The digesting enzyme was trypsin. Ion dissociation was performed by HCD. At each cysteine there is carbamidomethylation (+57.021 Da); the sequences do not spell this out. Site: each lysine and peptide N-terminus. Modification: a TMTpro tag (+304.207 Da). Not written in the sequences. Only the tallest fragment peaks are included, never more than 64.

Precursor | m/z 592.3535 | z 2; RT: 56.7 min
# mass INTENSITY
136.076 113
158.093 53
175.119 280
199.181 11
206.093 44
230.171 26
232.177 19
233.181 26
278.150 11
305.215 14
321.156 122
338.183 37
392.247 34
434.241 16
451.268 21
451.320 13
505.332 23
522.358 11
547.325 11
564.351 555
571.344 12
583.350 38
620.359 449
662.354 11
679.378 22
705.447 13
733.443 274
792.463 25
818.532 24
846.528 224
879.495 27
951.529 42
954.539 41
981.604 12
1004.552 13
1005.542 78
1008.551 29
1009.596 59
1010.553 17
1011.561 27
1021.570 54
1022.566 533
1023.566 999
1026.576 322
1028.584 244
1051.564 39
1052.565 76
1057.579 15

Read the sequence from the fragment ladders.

Precursor record: m/z 592.3535 | charge 2+ | neutral mass 1182.692 Da.

The y ions, taken from the C-terminus, build up from water plus a proton (19.018):
y1 175.119: +156.101 = R
y2 338.183: +163.064 = Y
y3 451.268: +113.085 = L/I
y4 564.351: +113.083 = L/I
y5 679.378: +115.027 = D
y6 792.463: +113.085 = L/I
What is left from the last y ion to MH+: 391.24 = S with the terminal +304.21

With a proton (1.007) as the starting point, the b ladder from the N-terminus reads:
b1 392.247: +391.240 = S with the terminal +304.21
b2 505.332: +113.085 = L/I
b3 620.359: +115.027 = D
b4 733.443: +113.084 = L/I
b5 846.528: +113.085 = L/I
b6 1009.596: +163.068 = Y
Gap between the last b ion and the whole peptide (MH+, less water): 156.09 = R

The peptide in the match is SLDLIYR, at 1182.693 Da by calculation. These steps cannot tell L from I.

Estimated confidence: near certain, 99%
Fragment annotation:
136.076: imm(Y)
158.093: y(1)-17
175.119: y(1)
305.215: cleaved tag
321.156: y(2)-17
338.183: y(2)
392.247: b(1)
434.241: y(3)-17
451.268: y(3)
505.332: b(2)
547.325: y(4)-17
564.351: y(4)
583.350: parent-18^2
620.359: b(3)
662.354: y(5)-17
679.378: y(5)
705.447: a(4)
733.443: b(4)
792.463: y(6)
818.532: a(5)
846.528: b(5)
1009.596: b(6)